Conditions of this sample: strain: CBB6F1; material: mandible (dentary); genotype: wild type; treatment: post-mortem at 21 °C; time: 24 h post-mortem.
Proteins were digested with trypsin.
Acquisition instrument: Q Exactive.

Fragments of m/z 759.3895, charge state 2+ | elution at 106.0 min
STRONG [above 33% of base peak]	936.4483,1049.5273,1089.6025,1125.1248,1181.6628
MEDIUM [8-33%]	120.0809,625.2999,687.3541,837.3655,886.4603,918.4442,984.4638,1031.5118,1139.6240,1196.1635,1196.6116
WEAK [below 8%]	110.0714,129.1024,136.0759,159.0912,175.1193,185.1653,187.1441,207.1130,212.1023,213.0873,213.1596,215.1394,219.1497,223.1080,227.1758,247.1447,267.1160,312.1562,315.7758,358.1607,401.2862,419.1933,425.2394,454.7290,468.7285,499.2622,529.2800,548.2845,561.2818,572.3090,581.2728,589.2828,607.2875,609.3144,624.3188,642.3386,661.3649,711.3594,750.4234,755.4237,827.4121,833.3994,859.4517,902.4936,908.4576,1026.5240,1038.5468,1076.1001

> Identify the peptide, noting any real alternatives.
MYKTTPDVIFVFG
Posterior probability: 99%

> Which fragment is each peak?
- 936.4483: b(8)
- 1049.5273: b(9)
- 1196.6116: b(10)
- 120.0809: immonium F
- 918.4442: b(8)-H2O
- 1031.5118: b(9)-H2O
- 625.2999: b(5)
- 223.1080: y(2)
- 468.7285: b(8)^2
- 908.4576: a(8)
- 572.3090: internal-PDVIF
- 312.1562: internal-PDV
- 425.2394: internal-PDVI
- 607.2875: b(5)-H2O
- 267.1160: a(2)
- 136.0759: immonium Y
- 419.1933: b(7)^2

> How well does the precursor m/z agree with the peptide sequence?
Referenced to the computed m/z of 759.3891, the error is +0.6 ppm.